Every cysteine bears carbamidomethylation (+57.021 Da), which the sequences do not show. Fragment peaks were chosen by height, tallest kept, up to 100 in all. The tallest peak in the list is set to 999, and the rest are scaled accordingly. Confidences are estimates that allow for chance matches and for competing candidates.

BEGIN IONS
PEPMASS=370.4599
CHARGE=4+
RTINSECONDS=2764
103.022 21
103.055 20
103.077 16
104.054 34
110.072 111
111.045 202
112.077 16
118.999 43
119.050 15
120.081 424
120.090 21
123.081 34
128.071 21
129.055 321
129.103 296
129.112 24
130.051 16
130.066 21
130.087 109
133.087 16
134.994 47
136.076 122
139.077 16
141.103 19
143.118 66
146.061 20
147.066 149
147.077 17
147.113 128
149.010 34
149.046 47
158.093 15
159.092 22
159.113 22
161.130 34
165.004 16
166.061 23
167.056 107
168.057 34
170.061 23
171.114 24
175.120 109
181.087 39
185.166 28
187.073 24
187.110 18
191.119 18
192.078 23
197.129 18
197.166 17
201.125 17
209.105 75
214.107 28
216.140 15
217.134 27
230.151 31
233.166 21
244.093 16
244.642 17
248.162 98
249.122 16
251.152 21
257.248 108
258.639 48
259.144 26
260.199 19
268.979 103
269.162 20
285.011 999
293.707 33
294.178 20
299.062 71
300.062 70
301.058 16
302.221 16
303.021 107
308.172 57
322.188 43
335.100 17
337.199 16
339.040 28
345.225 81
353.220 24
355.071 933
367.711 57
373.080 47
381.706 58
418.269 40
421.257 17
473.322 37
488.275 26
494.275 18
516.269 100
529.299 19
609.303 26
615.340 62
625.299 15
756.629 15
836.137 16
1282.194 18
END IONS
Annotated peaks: 147.113: y1; 248.162: y2; 418.269: y4; 209.105: b2; 322.188: b3; 516.269: b5; 258.639: b5++; 615.340: b6; 308.172: b6++; 381.706: b7++; 129.103: y1-H2O; 130.087: y1-NH3; 230.151: y2-H2O; 201.125: y4-NH3++; 529.299: y5-H2O; 488.275: a5; 244.093: int GEG; 110.072: imm H; 120.081: imm F
Suggested sequence: AHLGHVFLGEGLTK (confidence 0.99)
PTMs: none
Elemental formula: C68H107N19O18
Share of listed intensity explained: 26%
Backbone bonds with an ion: 8 of 13
Neutral mass: 1477.810 Da
Residues whose order the peaks leave open: A1-H2, G4-H5, L8-E10, G11-L12

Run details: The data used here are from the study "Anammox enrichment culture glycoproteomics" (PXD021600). Organisms in this study: Candidatus Kuenenia stuttgartensis and Candidatus Brocadia sapporoensis. Conditions of this sample: material: enrichment culture biomass. Proteolysis was carried out with trypsin. Instrument and fragmentation method: Q Exactive, HCD.